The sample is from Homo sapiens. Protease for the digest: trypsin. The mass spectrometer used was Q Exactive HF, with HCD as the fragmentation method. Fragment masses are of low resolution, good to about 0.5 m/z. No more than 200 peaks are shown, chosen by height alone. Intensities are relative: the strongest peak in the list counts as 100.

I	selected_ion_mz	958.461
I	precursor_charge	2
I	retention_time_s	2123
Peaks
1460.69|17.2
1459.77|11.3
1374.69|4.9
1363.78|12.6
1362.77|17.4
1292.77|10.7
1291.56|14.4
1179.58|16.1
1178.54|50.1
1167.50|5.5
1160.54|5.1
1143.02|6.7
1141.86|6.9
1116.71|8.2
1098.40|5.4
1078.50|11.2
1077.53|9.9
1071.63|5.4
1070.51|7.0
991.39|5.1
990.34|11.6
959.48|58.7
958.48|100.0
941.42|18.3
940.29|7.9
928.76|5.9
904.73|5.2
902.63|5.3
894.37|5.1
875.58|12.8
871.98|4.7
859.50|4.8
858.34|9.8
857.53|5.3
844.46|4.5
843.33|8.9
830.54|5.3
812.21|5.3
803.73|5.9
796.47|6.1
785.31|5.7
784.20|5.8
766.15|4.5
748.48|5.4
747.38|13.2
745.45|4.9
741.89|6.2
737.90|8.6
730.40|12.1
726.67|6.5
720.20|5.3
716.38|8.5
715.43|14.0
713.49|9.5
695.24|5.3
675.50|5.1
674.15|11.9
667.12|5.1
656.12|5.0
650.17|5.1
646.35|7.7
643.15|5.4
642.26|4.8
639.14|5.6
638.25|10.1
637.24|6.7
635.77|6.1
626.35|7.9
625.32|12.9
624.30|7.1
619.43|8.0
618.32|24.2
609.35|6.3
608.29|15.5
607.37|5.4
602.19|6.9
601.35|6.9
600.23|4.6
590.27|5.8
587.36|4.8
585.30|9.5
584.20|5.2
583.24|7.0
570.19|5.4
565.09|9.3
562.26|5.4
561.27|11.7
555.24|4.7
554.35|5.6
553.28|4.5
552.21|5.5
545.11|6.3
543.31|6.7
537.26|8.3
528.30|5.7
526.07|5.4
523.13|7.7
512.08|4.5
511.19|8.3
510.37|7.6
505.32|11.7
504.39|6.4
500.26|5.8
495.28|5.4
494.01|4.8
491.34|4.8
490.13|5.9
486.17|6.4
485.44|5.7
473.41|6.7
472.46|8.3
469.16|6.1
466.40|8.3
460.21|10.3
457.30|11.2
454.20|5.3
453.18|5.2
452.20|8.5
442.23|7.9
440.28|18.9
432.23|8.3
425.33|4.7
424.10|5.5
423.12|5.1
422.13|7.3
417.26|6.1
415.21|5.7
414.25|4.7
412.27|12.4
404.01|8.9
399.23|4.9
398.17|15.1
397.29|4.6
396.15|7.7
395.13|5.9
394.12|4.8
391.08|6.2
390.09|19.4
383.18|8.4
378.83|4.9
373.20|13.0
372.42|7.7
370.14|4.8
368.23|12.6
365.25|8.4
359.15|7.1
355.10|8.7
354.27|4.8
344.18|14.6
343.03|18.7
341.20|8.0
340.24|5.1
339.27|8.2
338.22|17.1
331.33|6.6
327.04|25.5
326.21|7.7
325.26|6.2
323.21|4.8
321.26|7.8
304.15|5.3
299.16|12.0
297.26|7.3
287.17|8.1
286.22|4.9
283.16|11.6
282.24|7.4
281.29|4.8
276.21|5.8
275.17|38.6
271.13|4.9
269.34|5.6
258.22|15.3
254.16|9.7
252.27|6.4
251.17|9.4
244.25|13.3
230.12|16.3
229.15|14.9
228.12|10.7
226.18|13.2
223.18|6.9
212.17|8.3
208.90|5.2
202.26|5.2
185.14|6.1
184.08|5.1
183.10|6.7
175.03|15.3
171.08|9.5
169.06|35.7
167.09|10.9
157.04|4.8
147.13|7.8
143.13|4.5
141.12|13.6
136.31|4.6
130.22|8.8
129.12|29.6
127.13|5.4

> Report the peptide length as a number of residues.
18 residues.

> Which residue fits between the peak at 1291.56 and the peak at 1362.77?
The gap amounts to 71.21; the matching residue is alanine (A) at residue mass 71.04.

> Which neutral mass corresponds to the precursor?
The neutral mass is 1914.907 Da, from (m/z − 1.00728) × 2.

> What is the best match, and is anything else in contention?
GGIDNPAITSDQELDDKK
Conf.: 0.99

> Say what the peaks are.
| m/z | ion |
|---|---|
| 147.13 | y1 |
| 275.17 | y2 |
| 390.09 | y3 |
| 505.32 | y4 |
| 618.32 | y5 |
| 747.38 | y6 |
| 1077.53 | y9 |
| 1178.54 | y10 |
| 1291.56 | y11 |
| 1362.77 | y12 |
| 1459.77 | y13 |
| 228.12 | b3 |
| 343.03 | b4 |
| 625.32 | b7 |
| 129.12 | y1-H2O |
| 373.20 | y3-NH3 |
| 858.34 | y7-NH3 |
| 537.26 | b6-NH3 |
| 608.29 | b7-NH3 |
| 730.40 | y13++ or y6-NH3 |
| 391.08 | y3 isotope |
| 609.35 | b7-NH3 isotope |
| 619.43 | y5 isotope |
| 748.48 | y6 isotope |
| 859.50 | y7-NH3 isotope |
| 1179.58 | y10 isotope |
| 1363.78 | y12 isotope |